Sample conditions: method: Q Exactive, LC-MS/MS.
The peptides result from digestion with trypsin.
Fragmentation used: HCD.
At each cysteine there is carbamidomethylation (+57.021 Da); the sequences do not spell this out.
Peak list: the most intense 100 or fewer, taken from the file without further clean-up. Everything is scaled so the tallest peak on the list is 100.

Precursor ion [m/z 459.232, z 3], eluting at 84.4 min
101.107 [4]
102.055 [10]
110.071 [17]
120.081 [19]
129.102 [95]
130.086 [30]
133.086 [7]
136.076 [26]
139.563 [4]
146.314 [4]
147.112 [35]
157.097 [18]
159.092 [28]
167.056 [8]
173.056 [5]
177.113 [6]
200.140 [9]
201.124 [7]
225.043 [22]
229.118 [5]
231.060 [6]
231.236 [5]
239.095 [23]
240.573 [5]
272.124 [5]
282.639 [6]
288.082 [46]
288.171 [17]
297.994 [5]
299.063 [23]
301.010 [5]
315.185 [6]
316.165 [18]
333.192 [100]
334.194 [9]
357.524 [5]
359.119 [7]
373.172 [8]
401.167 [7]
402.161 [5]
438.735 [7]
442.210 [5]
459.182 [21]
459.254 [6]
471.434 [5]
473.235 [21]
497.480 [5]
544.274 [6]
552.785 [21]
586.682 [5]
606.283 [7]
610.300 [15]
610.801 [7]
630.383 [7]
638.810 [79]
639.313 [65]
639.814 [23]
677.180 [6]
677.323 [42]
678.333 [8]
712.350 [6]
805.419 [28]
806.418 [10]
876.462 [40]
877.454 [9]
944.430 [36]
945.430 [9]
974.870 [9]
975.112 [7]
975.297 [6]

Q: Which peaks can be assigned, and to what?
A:
immonium K: 101.107
a2: 129.102
y1-NH3: 130.086
y1: 147.112
b2: 157.097
immonium W: 159.092
internal-GD: 173.056
internal-AK: 200.140
internal-DI-CO: 201.124
internal-DI: 229.118
internal-DD: 231.060
b3: 272.124
internal-GDD: 288.082
y2-NH3: 316.165
y2: 333.192
y2 13C: 334.194
internal-GDDI: 401.167
y8++: 438.735
y10-NH3++: 544.274
y10++: 552.785
y5: 606.283
y11++: 610.300
y11++ 13C: 610.801
y12++: 638.810
y12++ 13C: 639.313
y12++ 13C2: 639.814
y6: 677.323
y6 13C: 678.333
y7: 805.419
y7 13C: 806.418
y8: 876.462

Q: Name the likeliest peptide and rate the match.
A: VGDDIAKATGDWK
Conf.: 0.99

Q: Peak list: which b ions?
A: b2 and b3.